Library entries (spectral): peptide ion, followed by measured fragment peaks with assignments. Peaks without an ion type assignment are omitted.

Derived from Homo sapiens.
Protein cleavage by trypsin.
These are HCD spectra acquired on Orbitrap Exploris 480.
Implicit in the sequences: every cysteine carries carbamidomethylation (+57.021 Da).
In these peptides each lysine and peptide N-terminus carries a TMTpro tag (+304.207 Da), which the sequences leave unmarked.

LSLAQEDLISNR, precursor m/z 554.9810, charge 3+
175.119 24 y(1)
200.102 14 int AQ
201.123 17 int SL
272.135 13 y(2)-NH3
289.161 9 y(2)
305.214 19 cleaved tag
359.168 15 y(3)-NH3
376.193 69 y(3)
390.302 11 a(1)
418.298 24 b(1)
487.319 38 b(2)-H2O
489.275 42 y(4)
505.330 93 b(2)
590.418 24 a(3)
600.404 18 b(3)-H2O
602.360 60 y(5)
618.413 100 b(3)
689.449 62 b(4)
717.389 54 y(6)
817.509 9 b(5)
828.421 9 y(7)-H2O
846.429 62 y(7)
957.461 25 y(8)-NH3
974.495 13 y(8)
1061.578 11 b(7)
P(correct): 99%